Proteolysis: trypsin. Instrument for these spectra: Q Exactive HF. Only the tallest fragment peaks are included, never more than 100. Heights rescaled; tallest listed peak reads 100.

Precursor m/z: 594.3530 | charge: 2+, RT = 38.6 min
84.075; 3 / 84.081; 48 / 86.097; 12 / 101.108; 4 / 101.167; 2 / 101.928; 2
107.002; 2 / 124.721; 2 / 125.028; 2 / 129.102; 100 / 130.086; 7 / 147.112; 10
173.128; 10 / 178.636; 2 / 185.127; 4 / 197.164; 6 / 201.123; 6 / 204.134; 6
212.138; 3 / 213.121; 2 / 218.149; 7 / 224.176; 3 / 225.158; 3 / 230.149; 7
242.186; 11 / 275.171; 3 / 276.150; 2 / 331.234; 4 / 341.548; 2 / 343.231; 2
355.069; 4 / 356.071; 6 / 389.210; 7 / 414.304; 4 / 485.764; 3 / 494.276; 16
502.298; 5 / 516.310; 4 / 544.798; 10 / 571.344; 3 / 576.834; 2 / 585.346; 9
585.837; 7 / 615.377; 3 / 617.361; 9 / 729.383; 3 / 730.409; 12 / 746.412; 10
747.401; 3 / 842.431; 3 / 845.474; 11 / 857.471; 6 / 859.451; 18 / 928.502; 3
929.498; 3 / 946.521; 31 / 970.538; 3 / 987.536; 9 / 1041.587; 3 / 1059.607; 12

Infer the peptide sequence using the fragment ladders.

The precursor's neutral mass is 1186.691 Da, given m/z 594.3530 and charge 2+.

For the y series, read from the C-terminus and start from water plus a proton (19.018):
y1 147.112: +128.094 = K
y2 218.149: +71.037 = A
y3 331.234: +113.085 = L/I
y5 516.310: +185.076 = a gap consistent with A + N, or G + Q
y6 617.361: +101.051 = T
y7 746.412: +129.051 = E
y8 845.474: +99.062 = V
y9 946.521: +101.047 = T
y10 1059.607: +113.086 = L/I
Whole peptide (MH+) minus the last y ion: 128.09 = K

Reading the b ions from the N-terminus, with a proton (1.007) as the start:
b2 242.186: +241.179 = a gap consistent with K + L/I
b3 343.231: +101.045 = T
b5 571.344: +228.113 = a gap consistent with D + L/I, or E + V, or M + P
b 857.471: +286.127 = an unresolved gap
b 970.538: +113.067 = L/I
b 1041.587: +71.049 = A
MH+ - H2O - last b ion: 128.10 = K

Partial sequence: KLTVET{185.076}LAK. L = Leu or Ile.

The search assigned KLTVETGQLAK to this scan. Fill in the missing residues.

GQ weighs 185.080, for the gap of 185.076.
Calculated mass 1186.692 Da; observed 1186.691 Da.

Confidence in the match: near certain
What each peak is: 147.112 (y1+); 218.149 (y2+); 331.234 (y3+); 516.310 (y5+); 617.361 (y6+); 746.412 (y7+); 845.474 (y8+); 946.521 (y9+); 1059.607 (y10+); 242.186 (b2+); 343.231 (b3+); 571.344 (b5+); 857.471 (b8+); 970.538 (b9+); 1041.587 (b10+); 129.102 (y1-H2O+); 130.086 (y1-NH3+); 201.123 (y2-NH3+); 729.383 (y7-NH3+); 928.502 (y9-H2O+); 929.498 (y9-NH3+); 224.176 (b2-H2O+); 225.158 (b2-NH3+); 101.108 (a1+); 585.346 (p-H2O++); 585.837 (p-NH3++); 84.081 (imm. K-NH3); 86.097 (imm. L/I)
Probable co-eluting peptide: VTKEDIINAGK/2 at m/z 594.33, with 204.134 (y2+); 275.171 (y3+); 502.298 (y5+); 615.377 (y6+); 730.409 (y7+); 859.451 (y8+)